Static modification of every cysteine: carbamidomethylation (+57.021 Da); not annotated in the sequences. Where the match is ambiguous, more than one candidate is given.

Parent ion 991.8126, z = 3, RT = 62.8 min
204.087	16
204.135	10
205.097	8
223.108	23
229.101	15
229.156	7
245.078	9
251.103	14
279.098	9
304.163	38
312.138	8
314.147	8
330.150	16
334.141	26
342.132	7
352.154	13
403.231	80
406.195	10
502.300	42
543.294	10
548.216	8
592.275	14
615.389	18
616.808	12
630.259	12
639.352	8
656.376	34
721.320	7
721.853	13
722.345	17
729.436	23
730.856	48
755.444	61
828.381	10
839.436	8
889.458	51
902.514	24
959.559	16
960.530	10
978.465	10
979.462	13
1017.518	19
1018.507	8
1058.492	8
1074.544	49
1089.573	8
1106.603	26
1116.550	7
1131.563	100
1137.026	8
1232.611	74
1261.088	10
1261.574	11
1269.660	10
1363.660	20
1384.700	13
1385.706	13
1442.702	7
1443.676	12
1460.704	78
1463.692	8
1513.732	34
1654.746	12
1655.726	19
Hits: {"KTNQALVFGFYDEPMTGGQCNLVVER": "near certain, 99%"}
Modifications: only the fixed ones | Elemental formula: C130H201N35O41S2 | Calculated mass: 2972.4161 Da | Share of listed intensity explained: 75% | Bond coverage: 18 of 25 | Observed mass: 2972.416 Da | Stretches of unproven order: K1-A5, G9-F10, C20-N21, E25-R26
Matched peaks: 304.16 is y_2, 403.23 is y_3, 502.30 is y_4, 615.39 is y_5, 889.46 is y_7, 1017.52 is y_8, 1074.54 is y_9, 1131.56 is y_10, 1232.61 is y_11, 616.81 is y_11(2+), 1363.66 is y_12, 1460.70 is y_13, 730.86 is y_13(2+), 543.29 is b_5, 656.38 is b_6, 755.44 is b_7, 902.51 is b_8, 1106.60 is b_10, 1269.66 is b_11, 1384.70 is b_12, 1513.73 is b_13, 1442.70 is y_13-H2O, 1443.68 is y_13-NH3, 721.85 is y_13-H2O(2+), 722.35 is y_13-NH3(2+), 639.35 is b_6-NH3, 1089.57 is b_10-NH3, 205.10 is internal FG, 229.10 is internal PM, 245.08 is internal DE, 279.10 is internal YD, 312.14 is internal PMT-H2O, 314.15 is internal NQA, 330.15 is internal PMT, 342.13 is internal DEP, 1385.71 is b_12 M+1
Probable co-eluting peptide: SYTVTFTVDSSKPSGSNSFGSIEWSDGK/3 at m/z 990.80, with 204.14 is y_2, 251.10 is b_2, 352.15 is b_3, 406.20 is y_4, 592.28 is y_5, 721.32 is y_6, 1654.75 is y_16

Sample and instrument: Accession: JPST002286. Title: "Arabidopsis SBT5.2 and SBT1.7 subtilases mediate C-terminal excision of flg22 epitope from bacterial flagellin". Sample conditions: organism: Arabidopsis thaliana; strain: Columbia; material: submerged culture medium; genotype: wild type; medium: B5 liquid medium with 1% sucrose; extract: Lys-C/trypsin digest. Proteins were subjected to digestion with trypsin. Acquisition details: instrument Q Exactive, fragmentation HCD.